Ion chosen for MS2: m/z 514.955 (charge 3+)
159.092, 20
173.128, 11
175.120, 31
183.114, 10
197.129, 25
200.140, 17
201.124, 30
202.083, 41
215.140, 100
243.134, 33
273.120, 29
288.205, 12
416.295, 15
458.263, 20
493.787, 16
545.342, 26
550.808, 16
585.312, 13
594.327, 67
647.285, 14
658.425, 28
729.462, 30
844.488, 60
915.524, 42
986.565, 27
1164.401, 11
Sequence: ELISNAADALEKIR
Posterior probability: 99%
Alternatives: none close
Calculated mass: 1541.8413 Da
Bond coverage: 12 of 13
Precursor neutral mass: 1541.843 Da
Stretches of unproven order: E1-L2
Labelled peaks: int IS-CO (173.13) | y1 (175.12) | int IS-H2O (183.11) | y3-NH3^2 (200.14) | int IS (201.12) | int SN (202.08) | a2 (215.14) | b2 (243.13) | int SNA (273.12) | y2 (288.21) | y3 (416.30) | y8^2 (458.26) | y9^2 (493.79) | y4 (545.34) | y10^2 (550.81) | y11-H2O^2 (585.31) | y11^2 (594.33) | y5 (658.43) | y6 (729.46) | y7 (844.49) | y8 (915.52) | y9 (986.57)

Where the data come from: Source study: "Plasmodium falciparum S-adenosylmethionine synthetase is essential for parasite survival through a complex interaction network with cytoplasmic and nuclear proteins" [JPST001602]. Conditions of this sample: organism: Plasmodium falciparum; strain: NF54; extract: streptavidin pull-down of biotinylated proteins; method: nanoLC-MS/MS Orbitrap Exploris 480 DDA positive mode. Cleaved with trypsin. The experiment used HCD for fragmentation.